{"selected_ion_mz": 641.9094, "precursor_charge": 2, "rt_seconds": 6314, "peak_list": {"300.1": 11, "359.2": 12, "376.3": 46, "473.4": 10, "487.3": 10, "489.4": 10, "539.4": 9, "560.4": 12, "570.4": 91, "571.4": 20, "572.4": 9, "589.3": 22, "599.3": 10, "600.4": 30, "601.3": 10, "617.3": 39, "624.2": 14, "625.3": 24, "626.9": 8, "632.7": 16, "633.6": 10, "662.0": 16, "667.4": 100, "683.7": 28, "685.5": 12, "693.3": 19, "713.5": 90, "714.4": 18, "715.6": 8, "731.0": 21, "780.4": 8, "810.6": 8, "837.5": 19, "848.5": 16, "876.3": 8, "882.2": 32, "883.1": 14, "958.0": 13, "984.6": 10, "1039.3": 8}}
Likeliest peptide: [+229.1629]-EQLLPPK[+229.1629] - 99%
Chemical formula: C54[13C]8H105N11[15N]2O15 | Monoisotopic mass: 1281.8062 Da | Explained intensity: 41% | Bond coverage: 6 of 6 | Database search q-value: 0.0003 | Protein match: Titin (Ttn, A2ASS6) | Taxon: Mus musculus
Assignments: 359.2 b1 | 376.3 y1 | 473.4 y2 | 487.3 b2 | 570.4 y3 | 571.4 y3+i | 600.4 b3 | 601.3 b3+i | 685.5 a4 | 713.5 b4 | 714.4 b4+i | 810.6 b5

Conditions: Organism: Mus musculus. Proteins were cut into peptides with trypsin. MS2 spectra: CID, acquired on Orbitrap Fusion Lumos. Low-resolution MS/MS; allow 0.5 m/z on fragment masses.